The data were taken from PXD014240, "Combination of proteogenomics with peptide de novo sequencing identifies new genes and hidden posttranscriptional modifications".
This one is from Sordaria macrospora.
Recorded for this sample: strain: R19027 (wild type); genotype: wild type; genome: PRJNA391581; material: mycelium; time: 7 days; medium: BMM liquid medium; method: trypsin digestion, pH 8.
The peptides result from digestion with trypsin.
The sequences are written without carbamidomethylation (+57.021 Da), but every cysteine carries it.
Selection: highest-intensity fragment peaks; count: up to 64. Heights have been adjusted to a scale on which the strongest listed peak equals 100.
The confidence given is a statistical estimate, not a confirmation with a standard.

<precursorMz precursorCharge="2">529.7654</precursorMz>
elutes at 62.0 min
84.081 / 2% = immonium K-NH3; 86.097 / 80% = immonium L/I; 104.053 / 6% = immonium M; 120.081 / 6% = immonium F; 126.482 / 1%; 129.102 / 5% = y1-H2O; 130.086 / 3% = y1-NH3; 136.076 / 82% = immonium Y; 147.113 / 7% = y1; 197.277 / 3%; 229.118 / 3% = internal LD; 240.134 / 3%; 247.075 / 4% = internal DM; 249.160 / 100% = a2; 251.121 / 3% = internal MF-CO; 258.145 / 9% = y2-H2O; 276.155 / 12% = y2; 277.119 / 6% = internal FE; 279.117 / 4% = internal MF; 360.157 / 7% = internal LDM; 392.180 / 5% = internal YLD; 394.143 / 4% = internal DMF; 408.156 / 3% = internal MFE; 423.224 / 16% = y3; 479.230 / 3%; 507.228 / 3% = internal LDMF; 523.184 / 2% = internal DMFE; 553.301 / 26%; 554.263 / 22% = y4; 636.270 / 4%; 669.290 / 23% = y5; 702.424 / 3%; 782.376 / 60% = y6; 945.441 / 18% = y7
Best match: LYLDMFEK
ID confidence: 0.99
Runners-up: none close
Monoisotopic mass: 1057.5154 Da; Explained intensity: 92%; Bond coverage: 7 of 7; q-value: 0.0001; From protein: NMDA receptor-regulated protein 1 (SMACR_03026, A0A8S8ZTY5); Protein's organism: Sordaria macrospora; Order not shown by the fragments: none